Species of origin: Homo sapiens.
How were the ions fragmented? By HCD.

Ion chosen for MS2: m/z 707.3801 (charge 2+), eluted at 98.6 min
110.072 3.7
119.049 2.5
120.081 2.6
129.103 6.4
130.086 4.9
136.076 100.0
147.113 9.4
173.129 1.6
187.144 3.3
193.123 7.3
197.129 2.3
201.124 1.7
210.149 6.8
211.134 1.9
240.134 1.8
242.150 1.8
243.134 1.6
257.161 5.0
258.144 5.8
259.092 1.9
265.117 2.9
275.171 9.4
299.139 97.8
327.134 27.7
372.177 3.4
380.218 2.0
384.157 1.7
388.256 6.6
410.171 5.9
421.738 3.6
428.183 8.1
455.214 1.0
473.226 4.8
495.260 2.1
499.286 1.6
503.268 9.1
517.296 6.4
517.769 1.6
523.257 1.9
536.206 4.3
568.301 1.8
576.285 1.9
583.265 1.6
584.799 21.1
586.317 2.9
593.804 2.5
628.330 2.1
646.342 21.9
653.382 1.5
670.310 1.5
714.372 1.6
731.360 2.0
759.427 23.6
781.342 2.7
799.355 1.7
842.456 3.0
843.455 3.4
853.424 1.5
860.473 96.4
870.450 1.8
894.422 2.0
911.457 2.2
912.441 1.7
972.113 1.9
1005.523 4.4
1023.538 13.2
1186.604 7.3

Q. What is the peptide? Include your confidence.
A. VKYYTLEEIQK (prob. 90%)

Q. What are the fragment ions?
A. 136.08 -> immonium Y | 299.14 -> int YY-CO | 860.47 -> y7 | 327.13 -> int YY | 759.43 -> y6 | 646.34 -> y5 | 584.80 -> y9-H2O^2 | 1023.54 -> y8 | 275.17 -> y2 | 147.11 -> y1 | 503.27 -> y8-H2O^2 | 428.18 -> int YYT | 1186.60 -> y9 | 388.26 -> y3 | 129.10 -> y1-H2O | 517.30 -> y4 | 410.17 -> int YYT-H2O | 258.14 -> y2-NH3 | 257.16 -> y2-H2O | 130.09 -> y1-NH3 | 473.23 -> int TLEE | 1005.52 -> y8-H2O | 421.74 -> y7-H2O^2 | 372.18 -> int LEE | 843.46 -> y7-NH3 | 842.46 -> y7-H2O | 265.12 -> int YT | 593.80 -> y9^2 | 628.33 -> y5-H2O | 380.22 -> y6^2 | 259.09 -> int EE | 242.15 -> int IQ | 499.29 -> y4-H2O | 243.13 -> int LE

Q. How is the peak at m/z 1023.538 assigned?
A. m/z: 1023.538 | Ion: y8 | Description: the last 8 residues (YTLEEIQK), charge 1+